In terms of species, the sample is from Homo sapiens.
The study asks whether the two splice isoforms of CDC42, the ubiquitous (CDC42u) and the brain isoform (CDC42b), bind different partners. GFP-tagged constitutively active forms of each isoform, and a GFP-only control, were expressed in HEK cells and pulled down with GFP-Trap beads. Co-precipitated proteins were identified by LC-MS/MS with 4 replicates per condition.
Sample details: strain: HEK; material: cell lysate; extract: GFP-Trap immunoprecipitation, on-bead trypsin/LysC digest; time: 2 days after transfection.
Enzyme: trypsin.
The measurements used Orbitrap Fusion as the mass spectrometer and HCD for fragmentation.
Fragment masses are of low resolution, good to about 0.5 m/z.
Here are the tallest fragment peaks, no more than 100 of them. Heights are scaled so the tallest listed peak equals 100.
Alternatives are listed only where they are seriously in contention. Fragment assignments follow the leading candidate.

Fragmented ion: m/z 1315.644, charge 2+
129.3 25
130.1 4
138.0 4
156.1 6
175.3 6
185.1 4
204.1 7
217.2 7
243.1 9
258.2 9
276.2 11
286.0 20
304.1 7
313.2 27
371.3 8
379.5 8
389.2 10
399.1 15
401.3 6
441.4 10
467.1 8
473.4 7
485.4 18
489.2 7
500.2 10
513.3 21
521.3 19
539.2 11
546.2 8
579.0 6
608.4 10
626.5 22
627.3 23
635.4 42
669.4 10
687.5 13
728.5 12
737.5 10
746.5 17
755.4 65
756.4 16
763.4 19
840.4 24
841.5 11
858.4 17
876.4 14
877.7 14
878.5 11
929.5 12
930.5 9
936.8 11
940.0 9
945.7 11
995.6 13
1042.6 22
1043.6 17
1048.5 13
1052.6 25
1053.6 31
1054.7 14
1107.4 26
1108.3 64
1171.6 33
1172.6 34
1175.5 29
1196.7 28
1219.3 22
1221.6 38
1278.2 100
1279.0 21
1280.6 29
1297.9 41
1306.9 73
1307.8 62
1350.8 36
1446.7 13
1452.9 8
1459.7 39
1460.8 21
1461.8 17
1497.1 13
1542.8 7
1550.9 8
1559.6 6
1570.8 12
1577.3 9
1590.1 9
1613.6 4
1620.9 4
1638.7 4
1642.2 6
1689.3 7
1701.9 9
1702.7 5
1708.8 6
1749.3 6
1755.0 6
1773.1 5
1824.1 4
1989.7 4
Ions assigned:
217.2 b2
276.2 a3
286.0 b3-H2O
304.1 b3
389.2 a4
399.1 b4-H2O
521.3 y5
635.4 y6
763.4 y7
840.4 b8-H2O
858.4 b8
876.4 y8
929.5 b9
930.5 b9 isotope
1042.6 b10
1043.6 b10 isotope
1171.6 b11
1278.2 b24^2
1306.9 prec-H2O^2
1459.7 y14
1460.8 y14 isotope
1570.8 y15-H2O
1638.7 b16-NH3
1701.9 y16
1773.1 y17
ID: ESSLPSKEALEPSGENVIQNKESTG, very strong
PTMs: none; Molecular formula: C109H180N30O45; Calculated mass: 2629.2719 Da; Share of listed intensity explained: 33%; Cleavages seen: 11 of 24; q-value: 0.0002; Protein: Erlin-1 (ERLIN1, O75477); Organism: Homo sapiens; Measured neutral mass: 2629.273 Da